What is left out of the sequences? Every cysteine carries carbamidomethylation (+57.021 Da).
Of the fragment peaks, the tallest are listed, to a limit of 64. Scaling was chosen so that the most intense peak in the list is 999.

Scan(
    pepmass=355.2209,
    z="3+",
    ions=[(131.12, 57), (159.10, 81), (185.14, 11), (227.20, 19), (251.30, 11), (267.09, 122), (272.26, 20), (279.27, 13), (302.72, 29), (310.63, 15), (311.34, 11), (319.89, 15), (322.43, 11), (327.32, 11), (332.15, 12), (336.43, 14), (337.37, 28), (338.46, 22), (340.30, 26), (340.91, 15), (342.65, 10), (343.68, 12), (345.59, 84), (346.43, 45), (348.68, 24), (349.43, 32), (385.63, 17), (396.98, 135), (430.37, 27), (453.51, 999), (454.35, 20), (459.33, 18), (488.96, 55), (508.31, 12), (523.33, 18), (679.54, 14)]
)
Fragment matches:
m/z 131.12: a2
m/z 159.10: b2
m/z 272.26: b3
m/z 302.72: y8 3+
m/z 340.30: y6 2+
m/z 349.43: prec-H2O 3+
m/z 396.98: y7 2+
m/z 453.51: y8 2+
m/z 488.96: y9 2+
Match: SALIAAVYKK
Confidence: firm
PTMs: none | Formula: C50H86N12O13 | Precursor mass error: -2.7 ppm | Share of listed intensity explained: 69% | Bonds covered: 4 of 9 | Neutral mass: 1062.641 Da | Order taken from the database: A5-K10

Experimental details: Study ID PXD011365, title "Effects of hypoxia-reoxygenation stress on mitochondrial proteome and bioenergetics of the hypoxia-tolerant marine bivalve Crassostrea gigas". The specimen is from Magallana gigas. Sample details: material: gill mitochondria; extract: phosphoprotein-enriched mitochondrial proteins. The digesting enzyme was trypsin. Fragments were measured at unit resolution, so match them within 0.5 m/z.